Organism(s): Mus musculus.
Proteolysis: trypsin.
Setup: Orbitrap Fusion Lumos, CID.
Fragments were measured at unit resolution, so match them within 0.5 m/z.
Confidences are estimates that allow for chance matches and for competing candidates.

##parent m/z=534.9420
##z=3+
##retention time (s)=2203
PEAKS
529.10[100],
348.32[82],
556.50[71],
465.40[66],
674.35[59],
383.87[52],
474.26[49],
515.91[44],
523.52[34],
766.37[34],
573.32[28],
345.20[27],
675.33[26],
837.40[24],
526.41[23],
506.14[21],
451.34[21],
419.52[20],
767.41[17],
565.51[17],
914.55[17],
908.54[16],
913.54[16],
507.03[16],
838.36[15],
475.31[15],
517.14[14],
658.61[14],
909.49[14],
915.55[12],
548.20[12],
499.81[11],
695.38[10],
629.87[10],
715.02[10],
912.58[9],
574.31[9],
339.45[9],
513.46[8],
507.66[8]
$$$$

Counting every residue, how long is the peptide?
Number of residues: 11.

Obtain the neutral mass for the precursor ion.
1601.804 Da, from (m/z − 1.00728) × 3.

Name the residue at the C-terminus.
The residue is arginine (R).

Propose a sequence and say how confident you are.
(+304.21)-ENM(+15.99)AYTVEGIR, 0.99

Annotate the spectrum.
y3 at 345.20, b3^2+ at 348.32, b4^2+ at 383.87, y7^2+ at 419.52, b5^2+ at 465.40, y4 at 474.26, y4 M+1 at 475.31, b6^2+ at 515.91, precursor-H2O^3+ at 529.10, b2 at 548.20, b7-H2O^2+ at 556.50, b7^2+ at 565.51, y5 at 573.32, y5 M+1 at 574.31, b8^2+ at 629.87, b9^2+ at 658.61, y6 at 674.35, y6 M+1 at 675.33, b3 at 695.38, b10^2+ at 715.02, b4 at 766.37, b4 M+1 at 767.41, y7 at 837.40, y7 M+1 at 838.36, y8 at 908.54

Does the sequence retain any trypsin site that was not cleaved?
No.

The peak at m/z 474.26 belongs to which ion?
At m/z 474.26: y4, corresponding to the last 4 residues (EGIR), charge 1+.

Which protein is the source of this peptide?
Cytochrome b-c1 complex subunit 2, mitochondrial (Uqcrc2, Q9DB77), residues 117 to 127.

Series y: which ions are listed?
y3, y4, y5, y6, y7 and y8.